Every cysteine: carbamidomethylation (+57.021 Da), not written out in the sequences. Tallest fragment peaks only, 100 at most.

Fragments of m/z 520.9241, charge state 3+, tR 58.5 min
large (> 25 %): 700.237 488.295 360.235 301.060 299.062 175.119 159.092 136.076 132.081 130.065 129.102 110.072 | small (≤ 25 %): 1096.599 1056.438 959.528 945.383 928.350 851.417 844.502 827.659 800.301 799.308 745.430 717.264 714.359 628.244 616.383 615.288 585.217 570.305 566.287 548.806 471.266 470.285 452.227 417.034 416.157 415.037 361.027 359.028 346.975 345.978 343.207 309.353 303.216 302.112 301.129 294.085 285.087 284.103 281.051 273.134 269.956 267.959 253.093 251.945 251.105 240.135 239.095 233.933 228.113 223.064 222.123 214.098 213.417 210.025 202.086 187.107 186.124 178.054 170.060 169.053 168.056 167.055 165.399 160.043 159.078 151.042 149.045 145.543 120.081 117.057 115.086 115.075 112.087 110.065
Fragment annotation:
- 175.119: y1
- 303.216: y2
- 360.235: y3
- 488.295: y4
- 616.383: y5
- 745.430: y6
- 844.502: y7
- 959.528: y8
- 1096.599: y9
- 548.806: y9++
- 302.112: b2
- 717.264: b5
- 945.383: b7
- 343.207: y3-NH3
- 470.285: y4-H2O
- 471.266: y4-NH3
- 284.103: b2-H2O
- 1056.438: b8-NH3
- 416.157: internal DYH
- 110.072: imm(H)
- 112.087: imm(R-NH3)
- 136.076: imm(Y)
- 159.092: imm(W)
Proposed peptides:
1. WDYHDVEKQGKR	almost certain, 99%
Molecular formula: C69H101N21O21
Backbone bonds with an ion: 10 of 11
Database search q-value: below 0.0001
Protein match: Uncharacterized protein (LtaPh_2409100, A0A640KI98)
Protein positions: 794-805
Organism: Leishmania tarentolae
Residues the ladder does not order: W1-D2
Likely interfering peptide: KQYYQHVYNYR, charge 3, m/z 521.26; its peaks: y3 452.227, y4 615.288, y5 714.359, y6 851.417

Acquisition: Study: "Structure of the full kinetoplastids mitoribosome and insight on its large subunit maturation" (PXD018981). Species in the dataset: Leishmania tarentolae and Trypanosoma cruzi cruzi. Protease: trypsin. Spectra from Q Exactive, fragmentation method HCD.